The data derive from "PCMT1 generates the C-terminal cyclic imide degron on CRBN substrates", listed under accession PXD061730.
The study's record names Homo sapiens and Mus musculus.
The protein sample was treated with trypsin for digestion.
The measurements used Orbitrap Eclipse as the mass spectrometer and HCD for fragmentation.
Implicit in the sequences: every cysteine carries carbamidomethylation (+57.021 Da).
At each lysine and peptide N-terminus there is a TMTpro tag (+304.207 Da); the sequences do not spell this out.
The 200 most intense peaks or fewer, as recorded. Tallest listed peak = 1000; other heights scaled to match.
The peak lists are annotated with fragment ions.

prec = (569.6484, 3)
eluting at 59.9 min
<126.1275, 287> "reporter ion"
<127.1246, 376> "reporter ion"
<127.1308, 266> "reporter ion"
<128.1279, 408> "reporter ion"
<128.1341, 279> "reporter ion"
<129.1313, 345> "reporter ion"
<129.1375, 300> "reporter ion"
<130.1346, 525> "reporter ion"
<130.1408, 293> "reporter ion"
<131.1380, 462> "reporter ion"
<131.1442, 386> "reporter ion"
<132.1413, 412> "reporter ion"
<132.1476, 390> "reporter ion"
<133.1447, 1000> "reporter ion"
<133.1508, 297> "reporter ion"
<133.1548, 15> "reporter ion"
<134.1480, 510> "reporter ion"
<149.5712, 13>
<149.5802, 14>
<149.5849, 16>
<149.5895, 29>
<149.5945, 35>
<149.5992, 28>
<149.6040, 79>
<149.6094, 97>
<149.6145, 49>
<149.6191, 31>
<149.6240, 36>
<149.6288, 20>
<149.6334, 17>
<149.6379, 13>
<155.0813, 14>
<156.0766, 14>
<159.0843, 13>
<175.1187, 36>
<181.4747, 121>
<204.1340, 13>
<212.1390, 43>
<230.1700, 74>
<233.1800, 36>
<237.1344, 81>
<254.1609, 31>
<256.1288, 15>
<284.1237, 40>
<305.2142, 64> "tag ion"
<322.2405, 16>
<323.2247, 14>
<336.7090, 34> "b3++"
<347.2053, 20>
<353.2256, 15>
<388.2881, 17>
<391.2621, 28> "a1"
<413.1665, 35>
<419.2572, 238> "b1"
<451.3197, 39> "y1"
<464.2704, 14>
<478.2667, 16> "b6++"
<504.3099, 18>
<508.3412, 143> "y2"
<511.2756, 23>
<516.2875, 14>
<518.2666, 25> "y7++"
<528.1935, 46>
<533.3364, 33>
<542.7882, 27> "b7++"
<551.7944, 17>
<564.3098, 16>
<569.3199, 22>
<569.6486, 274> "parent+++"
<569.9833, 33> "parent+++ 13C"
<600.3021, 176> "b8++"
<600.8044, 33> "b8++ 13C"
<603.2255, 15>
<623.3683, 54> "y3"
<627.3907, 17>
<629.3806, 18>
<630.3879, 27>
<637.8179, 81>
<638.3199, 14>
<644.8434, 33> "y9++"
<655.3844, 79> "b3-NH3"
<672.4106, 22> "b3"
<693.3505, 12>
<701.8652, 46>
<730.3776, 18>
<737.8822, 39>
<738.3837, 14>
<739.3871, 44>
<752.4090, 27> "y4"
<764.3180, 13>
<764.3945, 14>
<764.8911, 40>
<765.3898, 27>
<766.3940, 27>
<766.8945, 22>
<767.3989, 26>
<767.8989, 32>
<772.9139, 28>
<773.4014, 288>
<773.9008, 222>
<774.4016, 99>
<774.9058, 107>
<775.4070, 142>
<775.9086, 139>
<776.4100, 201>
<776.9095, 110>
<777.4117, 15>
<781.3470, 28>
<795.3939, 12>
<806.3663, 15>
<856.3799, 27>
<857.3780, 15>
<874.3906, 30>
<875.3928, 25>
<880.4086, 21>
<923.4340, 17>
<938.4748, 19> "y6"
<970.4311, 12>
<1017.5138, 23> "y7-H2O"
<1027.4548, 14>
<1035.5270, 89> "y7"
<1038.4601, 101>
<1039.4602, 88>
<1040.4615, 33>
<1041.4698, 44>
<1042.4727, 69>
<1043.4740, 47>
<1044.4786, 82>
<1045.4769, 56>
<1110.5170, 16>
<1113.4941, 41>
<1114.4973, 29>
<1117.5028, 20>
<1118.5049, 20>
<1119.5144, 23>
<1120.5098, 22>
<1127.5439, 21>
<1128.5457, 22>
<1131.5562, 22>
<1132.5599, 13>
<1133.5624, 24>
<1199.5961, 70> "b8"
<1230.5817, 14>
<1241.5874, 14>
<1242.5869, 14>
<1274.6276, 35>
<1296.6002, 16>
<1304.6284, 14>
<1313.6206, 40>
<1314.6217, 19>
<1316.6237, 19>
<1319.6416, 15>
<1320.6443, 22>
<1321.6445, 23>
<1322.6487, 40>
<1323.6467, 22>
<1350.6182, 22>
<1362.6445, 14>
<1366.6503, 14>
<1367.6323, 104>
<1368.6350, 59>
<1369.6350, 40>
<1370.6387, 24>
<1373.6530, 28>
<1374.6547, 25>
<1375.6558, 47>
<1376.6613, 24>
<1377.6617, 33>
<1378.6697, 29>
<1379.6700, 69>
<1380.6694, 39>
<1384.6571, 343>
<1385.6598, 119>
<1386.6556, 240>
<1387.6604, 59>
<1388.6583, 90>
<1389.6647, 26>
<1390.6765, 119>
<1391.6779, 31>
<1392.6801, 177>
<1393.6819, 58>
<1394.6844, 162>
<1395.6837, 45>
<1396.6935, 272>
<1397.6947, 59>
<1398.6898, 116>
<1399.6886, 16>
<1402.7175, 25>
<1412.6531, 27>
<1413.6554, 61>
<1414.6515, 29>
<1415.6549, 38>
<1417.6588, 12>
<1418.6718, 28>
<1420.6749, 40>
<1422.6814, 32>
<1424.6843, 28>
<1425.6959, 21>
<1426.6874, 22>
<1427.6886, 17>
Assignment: NPRPGEEDGK
Conf.: near certain
Could also be: -
Chemical formula: C60[13C]14H121N17[15N]4O24 | Intensity explained: 52% | Bond coverage: 7 of 9 | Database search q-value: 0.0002 | Source protein: Guanylate kinase (Guk1, Q64520) | Protein positions: 42-51 | Stretches of unproven order: P2-R3, G5-E6